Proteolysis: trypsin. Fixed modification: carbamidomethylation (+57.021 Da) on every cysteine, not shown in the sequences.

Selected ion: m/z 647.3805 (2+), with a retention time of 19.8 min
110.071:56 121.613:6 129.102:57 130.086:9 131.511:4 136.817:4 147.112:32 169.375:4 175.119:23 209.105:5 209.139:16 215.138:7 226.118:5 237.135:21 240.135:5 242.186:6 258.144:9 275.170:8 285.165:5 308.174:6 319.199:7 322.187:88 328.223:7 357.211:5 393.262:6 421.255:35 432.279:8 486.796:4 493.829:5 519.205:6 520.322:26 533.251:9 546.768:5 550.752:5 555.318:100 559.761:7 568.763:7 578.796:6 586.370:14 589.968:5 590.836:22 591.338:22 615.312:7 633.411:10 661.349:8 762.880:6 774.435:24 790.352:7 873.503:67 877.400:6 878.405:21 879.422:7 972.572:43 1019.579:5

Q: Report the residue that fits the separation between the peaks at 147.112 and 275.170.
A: Difference 128.058, in line with glutamine (Q) (residue mass 128.059).

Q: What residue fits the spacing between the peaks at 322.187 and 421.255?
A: Taking the difference yields 99.068, in agreement with valine (V), residue mass 99.068.

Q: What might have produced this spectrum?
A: IAHVVLKEEQK
How sure: high

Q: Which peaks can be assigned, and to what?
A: 110.071 imm. H; 129.102 y1-H2O; 130.086 y1-NH3; 147.112 y1; 209.139 int(HV-CO); 237.135 int(HV); 242.186 int(LK); 258.144 y2-NH3; 275.170 y2; 322.187 b3; 393.262 a4; 421.255 b4; 486.796 y8(2+); 520.322 b5; 533.251 y4; 555.318 y9(2+); 590.836 y10(2+); 591.338 y10(2+) 13C; 633.411 b6; 661.349 y5; 774.435 y6; 873.503 y7; 972.572 y8; 1019.579 b9